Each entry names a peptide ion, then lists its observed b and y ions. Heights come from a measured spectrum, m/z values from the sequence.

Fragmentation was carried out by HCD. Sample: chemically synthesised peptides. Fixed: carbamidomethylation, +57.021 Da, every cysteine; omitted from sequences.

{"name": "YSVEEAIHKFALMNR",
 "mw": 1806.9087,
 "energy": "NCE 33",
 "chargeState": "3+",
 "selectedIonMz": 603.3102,
 "mz": [175.119, 251.103, 420.202, 440.247, 508.777, 533.286, 565.319, 600.837, 602.803, 604.324, 665.358, 729.880, 751.392, 760.384, 779.414, 822.930, 879.487, 1016.546, 1129.630, 1200.667, 1329.710],
 "intensity": [25, 37, 10, 8, 42, 14, 13, 20, 14, 25, 38, 82, 55, 4, 92, 100, 35, 44, 6, 3, 4],
 "annotation": ["y1", "b2", "y3", "y7^2", "y8^2", "y4", "y9^2", "y10^2", "b10^2", "y5", "y11^2", "y12^2", "y6", "b13^2", "y13^2", "y14^2", "y7", "y8", "y9", "y10", "y11"]}

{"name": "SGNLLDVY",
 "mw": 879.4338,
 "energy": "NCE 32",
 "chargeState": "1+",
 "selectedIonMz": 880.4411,
 "mz": [145.061, 182.081, 259.104, 281.150, 372.188, 485.272, 600.299, 699.367],
 "intensity": [6, 2, 100, 8, 76, 22, 26, 10],
 "annotation": ["b2", "y1", "b3", "y2", "b4", "b5", "b6", "b7"]}

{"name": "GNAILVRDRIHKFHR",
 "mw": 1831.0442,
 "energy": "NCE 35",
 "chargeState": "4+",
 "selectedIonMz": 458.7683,
 "mz": [172.072, 175.119, 230.127, 243.109, 294.174, 312.178, 331.867, 362.704, 419.246, 422.243, 455.265, 459.246, 492.960, 497.296, 498.291, 530.655, 554.334, 554.810, 587.341, 592.348, 623.362, 724.400, 837.484],
 "intensity": [21, 34, 2, 8, 5, 14, 1, 3, 1, 2, 12, 19, 100, 7, 2, 41, 82, 3, 18, 5, 2, 2, 1],
 "annotation": ["b2", "y1", "y3^2", "b3", "y4^2", "y2", "y7^3", "y5^2", "y6^2", "y9^3", "y10^3", "y3", "y11^3", "y7^2", "b9^2", "y12^3", "y13^3", "y8^2", "y4", "y14^3", "b11^2", "y5", "y6"]}

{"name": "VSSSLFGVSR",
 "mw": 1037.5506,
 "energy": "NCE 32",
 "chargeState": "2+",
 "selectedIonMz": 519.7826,
 "mz": [175.119, 187.108, 262.151, 283.158, 339.700, 361.172, 361.219, 418.241, 474.256, 565.309, 678.393, 765.425, 852.457, 939.489],
 "intensity": [6, 27, 9, 1, 1, 2, 4, 51, 2, 100, 30, 37, 98, 81],
 "annotation": ["y1", "b2", "y2", "y5^2", "y6^2", "b4", "y3", "y4", "b5", "y5", "y6", "y7", "y8", "y9"]}